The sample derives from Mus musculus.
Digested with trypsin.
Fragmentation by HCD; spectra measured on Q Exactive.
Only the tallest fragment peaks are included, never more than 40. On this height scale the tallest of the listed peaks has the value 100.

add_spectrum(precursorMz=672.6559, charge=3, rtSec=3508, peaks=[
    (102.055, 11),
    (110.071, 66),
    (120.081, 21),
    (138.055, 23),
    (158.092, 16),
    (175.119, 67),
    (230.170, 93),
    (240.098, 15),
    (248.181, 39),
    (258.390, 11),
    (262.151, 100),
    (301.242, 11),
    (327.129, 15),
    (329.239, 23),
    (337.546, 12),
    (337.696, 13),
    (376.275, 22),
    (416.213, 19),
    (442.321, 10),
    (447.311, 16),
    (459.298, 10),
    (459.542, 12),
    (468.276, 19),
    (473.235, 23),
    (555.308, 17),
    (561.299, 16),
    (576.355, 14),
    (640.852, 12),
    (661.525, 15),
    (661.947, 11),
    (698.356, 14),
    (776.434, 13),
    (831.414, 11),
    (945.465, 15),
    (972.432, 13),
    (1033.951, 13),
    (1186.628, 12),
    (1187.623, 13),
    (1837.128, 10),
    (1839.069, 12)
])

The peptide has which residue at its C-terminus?
Arginine (R).

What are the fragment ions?
- y1 +R, 175.119
- y2 +S, 262.151
- y5 +LAD, 561.299
- y6 +H, 698.356
- y8 +NC[Carbamidomethyl], 972.432
- b2 +[TMT6plex]-TH, 468.276
- b3 +S, 555.308
- b5 +FE, 831.414
- b5²⁺, 416.213
- b6 +N, 945.465
- b6²⁺, 473.235
- y1-NH3, 158.092
- imm. E, 102.055
- imm. H, 110.071
- imm. F, 120.081
- cleaved tag, 230.170

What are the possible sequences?
[TMT6plex]-THSFENVNC[Carbamidomethyl]HLADSR
Match confidence: almost certain, 99%

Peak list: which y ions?
y1, y2, y5, y6 and y8.

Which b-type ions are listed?
b2, b3, b5 and b6.